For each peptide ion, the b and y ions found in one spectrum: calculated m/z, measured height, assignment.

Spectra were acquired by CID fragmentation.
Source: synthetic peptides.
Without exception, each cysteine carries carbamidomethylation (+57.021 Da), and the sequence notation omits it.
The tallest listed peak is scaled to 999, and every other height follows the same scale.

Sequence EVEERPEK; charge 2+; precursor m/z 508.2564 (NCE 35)
{147.113, 48} = y1,
{229.118, 110} = b2,
{276.155, 78} = y2,
{329.680, 445} = y5^2+,
{358.161, 145} = b3,
{373.208, 332} = y3,
{394.201, 626} = y6^2+,
{443.735, 339} = y7^2+,
{487.203, 273} = b4,
{529.309, 514} = y4,
{643.305, 106} = b5,
{658.352, 494} = y5,
{787.394, 999} = y6,
{869.400, 298} = b7,
{886.463, 70} = y7

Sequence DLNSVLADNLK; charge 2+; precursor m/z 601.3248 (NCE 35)
{229.118, 35} = b2,
{260.197, 14} = y2,
{337.198, 2} = y6^2+,
{343.161, 53} = b3,
{374.240, 46} = y3,
{430.193, 68} = b4,
{430.248, 68} = y8^2+,
{487.269, 62} = y9^2+,
{489.267, 189} = y4,
{529.262, 310} = b5,
{543.811, 21} = y10^2+,
{560.304, 309} = y5,
{642.346, 164} = b6,
{673.388, 999} = y6,
{713.383, 101} = b7,
{772.456, 143} = y7,
{828.410, 39} = b8,
{859.488, 113} = y8,
{942.453, 15} = b9,
{973.531, 132} = y9,
{1055.537, 43} = b10

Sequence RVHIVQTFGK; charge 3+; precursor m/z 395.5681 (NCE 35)
{128.592, 2} = b2^2+,
{147.113, 53} = y1,
{176.105, 5} = y3^2+,
{197.121, 127} = b3^2+,
{204.134, 64} = y2,
{226.629, 14} = y4^2+,
{253.664, 510} = b4^2+,
{256.177, 67} = b2,
{290.658, 35} = y5^2+,
{303.198, 509} = b5^2+,
{340.192, 176} = y6^2+,
{351.203, 123} = y3,
{367.227, 278} = b6^2+,
{393.236, 12} = b3,
{417.751, 101} = b7^2+,
{452.250, 343} = y4,
{465.264, 66} = y8^2+,
{491.285, 41} = b8^2+,
{506.320, 779} = b4,
{514.798, 10} = y9^2+,
{519.796, 147} = b9^2+,
{580.309, 999} = y5,
{605.388, 231} = b5,
{679.377, 571} = y6,
{733.447, 30} = b6,
{792.461, 57} = y7,
{834.494, 17} = b7,
{929.520, 2} = y8,
{1038.584, 1} = b9

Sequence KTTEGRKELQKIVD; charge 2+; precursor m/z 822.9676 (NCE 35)
{230.150, 1} = b2,
{233.113, 1} = y2,
{331.198, 1} = b3,
{346.197, 1} = y3,
{401.233, 1} = b7^2+,
{460.240, 16} = b4,
{474.292, 29} = y4,
{517.262, 3} = b5,
{522.296, 5} = b9^2+,
{586.325, 54} = b10^2+,
{593.351, 10} = y10^2+,
{602.351, 8} = y5,
{650.373, 274} = b11^2+,
{657.872, 5} = y11^2+,
{673.363, 22} = b6,
{706.915, 702} = b12^2+,
{708.396, 48} = y12^2+,
{715.435, 24} = y6,
{756.449, 999} = b13^2+,
{758.920, 77} = y13^2+,
{801.458, 56} = b7,
{844.477, 8} = y7,
{930.500, 56} = b8,
{972.572, 12} = y8,
{1043.584, 59} = b9,
{1128.674, 3} = y9,
{1171.643, 87} = b10,
{1185.695, 40} = y10,
{1299.738, 16} = b11,
{1314.738, 4} = y11,
{1412.822, 1} = b12,
{1415.785, 9} = y12,
{1516.833, 4} = y13

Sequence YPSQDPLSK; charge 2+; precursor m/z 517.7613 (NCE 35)
{147.113, 5} = y1,
{234.145, 66} = y2,
{261.123, 220} = b2,
{280.158, 2} = y5^2+,
{344.187, 1} = y6^2+,
{347.229, 8} = y3,
{348.155, 32} = b3,
{387.703, 77} = y7^2+,
{436.230, 984} = y8^2+,
{444.282, 999} = y4,
{476.214, 28} = b4,
{559.309, 133} = y5,
{591.241, 841} = b5,
{687.367, 74} = y6,
{688.294, 25} = b6,
{774.399, 597} = y7,
{801.378, 65} = b7,
{871.452, 120} = y8,
{888.410, 46} = b8

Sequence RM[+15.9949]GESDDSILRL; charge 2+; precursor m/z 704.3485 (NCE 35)
{288.203, 16} = y2,
{304.144, 17} = b2,
{346.637, 2} = b6^2+,
{361.165, 2} = b3,
{401.287, 15} = y3,
{404.151, 2} = b7^2+,
{416.232, 1} = y7^2+,
{447.667, 3} = b8^2+,
{490.208, 61} = b4,
{504.209, 10} = b9^2+,
{514.371, 20} = y4,
{524.269, 9} = y9^2+,
{560.751, 24} = b10^2+,
{577.240, 9} = b5,
{601.403, 999} = y5,
{626.298, 18} = y11^2+,
{638.801, 223} = b11^2+,
{692.267, 269} = b6,
{716.430, 472} = y6,
{807.294, 462} = b7,
{831.457, 18} = y7,
{894.326, 21} = b8,
{918.489, 106} = y8,
{1007.410, 53} = b9,
{1047.532, 1} = y9,
{1104.553, 43} = y10,
{1120.494, 30} = b10,
{1251.589, 42} = y11,
{1276.595, 2} = b11